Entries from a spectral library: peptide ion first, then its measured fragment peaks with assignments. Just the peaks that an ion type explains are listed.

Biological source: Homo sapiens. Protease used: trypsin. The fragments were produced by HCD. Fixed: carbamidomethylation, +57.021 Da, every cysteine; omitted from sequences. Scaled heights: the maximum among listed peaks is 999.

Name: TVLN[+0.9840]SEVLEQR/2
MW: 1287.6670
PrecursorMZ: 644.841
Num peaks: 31
158.092 66 y(1)-NH3
173.129 999 a(2)
175.119 376 y(1)
183.113 21 b(2)-H2O
201.123 440 b(2)
215.139 69 internal-LE-CO
225.124 31 internal-LE-H2O
229.118 53 internal-LN[+0.9840]
243.134 62 internal-LE
286.151 28 y(2)-NH3
303.178 195 y(2)
314.098 26 internal-N[+0.9840]SE-H2O
314.207 30 b(3)
316.150 34 internal-LN[+0.9840]S
332.109 38 internal-N[+0.9840]SE
431.177 42 internal-N[+0.9840]SEV
432.220 75 y(3)
470.261 69 internal-VLEQ
516.266 23 b(5)
528.277 22 y(4)-NH3
545.305 164 y(4)
626.359 21 y(5)-H2O
627.345 341 y(5)-NH3
773.415 147 y(6)
842.438 21 y(7)-H2O
860.447 315 y(7)
957.464 36 y(8)-H2O
958.449 50 y(8)-NH3
975.474 595 y(8)
1070.550 43 y(9)-H2O
1088.558 352 y(9)
Confidence: 0.99

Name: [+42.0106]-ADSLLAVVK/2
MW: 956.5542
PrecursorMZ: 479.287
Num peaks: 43
114.056 359 b(1)
129.103 244 y(1)-H2O
130.087 220 y(1)-NH3
143.119 12 internal-AV-CO
147.114 338 y(1)
157.134 12 internal-LA-CO
171.113 36 internal-AV
173.129 81 internal-SL-CO
175.072 178 internal-DS-CO
185.057 249 internal-DS-H2O
185.129 104 internal-LA
199.182 39 internal-LL-CO
201.124 77 internal-SL
203.068 69 internal-DS
227.176 69 internal-LL
228.171 108 y(2)-H2O
229.083 337 b(2)
229.155 16 y(2)-NH3
246.183 522 y(2)
270.181 32 internal-AVV
284.199 338 internal-LAV
288.120 172 a(3)
298.106 823 b(3)-H2O
298.141 132 internal-DSL-H2O
298.214 109 internal-LLA
314.209 26 internal-SLL
316.114 172 b(3)
316.149 41 internal-DSL
345.251 258 y(3)
383.268 94 internal-LAVV
385.247 38 internal-SLLA
397.284 71 internal-LLAV
411.188 274 b(4)-H2O
416.289 428 y(4)
429.197 163 b(4)
524.274 32 b(5)-H2O
529.374 999 y(5)
542.284 142 b(5)
613.322 35 b(6)
642.456 359 y(6)
729.488 239 y(7)
826.502 88 y(8)-H2O
844.511 149 y(8)
Confidence: 0.99

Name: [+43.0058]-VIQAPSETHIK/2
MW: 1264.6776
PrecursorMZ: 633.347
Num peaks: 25
129.102 368 y(1)-H2O
130.086 83 y(1)-NH3
143.082 333 b(1)
147.113 138 y(1)
256.166 369 b(2)
260.197 65 y(2)
313.187 126 internal-IQA
352.200 65 internal-THI
384.224 93 b(3)
397.256 254 y(3)
406.218 204 y(7)++
496.763 63 y(9)-H2O++
497.252 70 y(9)-NH3++
498.304 152 y(4)
552.240 210 internal-PSETH
627.344 84 y(5)
665.326 261 internal-PSETHI
714.376 178 y(6)
793.424 87 y(7)-H2O
811.431 999 y(7)
882.467 471 y(8)
992.512 47 y(9)-H2O
993.498 315 y(9)-NH3
1010.527 149 y(9)
1123.605 67 y(10)
Confidence: 0.99

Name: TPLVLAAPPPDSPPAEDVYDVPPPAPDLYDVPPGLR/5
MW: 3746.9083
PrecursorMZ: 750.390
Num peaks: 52
136.076 436 imm. Y
169.097 44 internal-AP
175.119 41 y(1)
195.112 74 internal-PP
213.086 63 internal-PD
266.148 59 internal-APP
270.168 334 y(5)++
279.098 181 internal-YD
310.212 54 internal-PLV
312.191 59 b(3)
319.701 21 y(6)++
326.170 52 internal-PDL
363.202 230 internal-APPP
378.165 54 internal-DVY
395.191 59 internal-PPAE
397.172 17 internal-PPDS
407.190 68 internal-PPPD
411.259 94 b(4)
423.295 20 internal-PLVL
442.277 163 y(4)
478.228 37 internal-PPAPD
493.190 20 internal-DVYD
494.223 170 internal-PPPDS
494.333 41 internal-PLVLA
510.218 158 internal-PPAED
522.303 18 y(5)-NH3
524.347 69 b(5)
539.329 999 y(5)
575.281 156 internal-PPPAPD
577.372 34 b(6)-H2O
595.381 138 b(6)
604.260 60 internal-PDLYD
609.284 37 internal-PPAEDV
621.321 35 y(11)++
621.826 38 y(11)++ 13C
638.399 230 y(6)
648.407 185 b(7)-H2O
666.418 668 b(7)
705.369 18 y(13)++
705.872 19 y(13)++ 13C
753.425 226 y(7)
753.900 279 y(14)++
754.406 364 y(14)++ 13C
763.468 48 b(8)
802.426 462 y(15)++
802.928 556 y(15)++ 13C
860.514 16 b(9)
916.488 86 y(8)
1029.561 33 y(9)
1141.614 17 b(12)-H2O
1159.643 105 b(12)
1241.639 51 y(11)
Confidence: 0.99

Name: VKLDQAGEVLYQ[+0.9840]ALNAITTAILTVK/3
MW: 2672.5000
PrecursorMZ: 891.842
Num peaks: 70
130.086 66 y(1)-NH3
136.076 999 imm. Y
147.113 182 y(1)
157.133 206 internal-AL-CO
158.092 76 internal-NA-CO
173.092 46 internal-TA
185.128 149 internal-AL
186.087 108 internal-NA
187.071 44 internal-GE
197.128 51 internal-IT-H2O
200.103 49 internal-QA
201.087 61 internal-Q[+0.9840]A
201.123 48 internal-TV
213.160 39 internal-VL
215.139 53 internal-IT
228.134 121 internal-LN
228.171 94 b(2)
229.118 57 internal-LD
246.181 94 y(2)
249.160 67 internal-LY-CO
256.129 84 internal-TTA-H2O
258.109 53 internal-AGE
265.118 43 internal-YQ[+0.9840]-CO
274.140 80 internal-TTA
277.155 79 internal-LY
286.140 51 internal-GEV
293.113 176 internal-YQ[+0.9840]
298.213 42 internal-AIL
299.171 229 internal-ALN
315.130 37 internal-DQA
341.254 39 b(3)
347.229 279 y(3)
357.177 82 internal-LDQ
364.150 76 internal-YQ[+0.9840]A
370.208 46 internal-ALNA
387.224 190 internal-AITT
399.260 45 internal-TAIL
400.218 39 internal-NAIT
406.197 42 internal-LYQ[+0.9840]
421.225 47 b(8)++
428.214 56 internal-LDQA
456.281 67 b(4)
460.313 286 y(4)
527.302 43 b(10)++
573.397 130 y(5)
584.339 55 b(5)
644.434 113 y(6)
655.377 67 b(6)
673.355 37 b(12)++
708.874 52 b(13)++
745.483 174 y(7)
824.413 40 b(8)-NH3
841.441 332 b(8)
846.530 547 y(8)
857.954 64 b(16)++
940.511 409 b(9)
959.614 324 y(9)
1025.604 39 a(10)
1030.651 165 y(10)
1035.588 43 b(10)-H2O
1053.596 535 b(10)
1127.668 41 y(11)-NH3
1144.694 274 y(11)
1216.659 124 b(11)
1217.656 164 b(11) 13C
1240.759 36 y(12)-NH3
1257.779 89 y(12)
1328.812 60 y(13)
1345.703 77 b(12)
1416.739 136 b(13)
Confidence: 0.99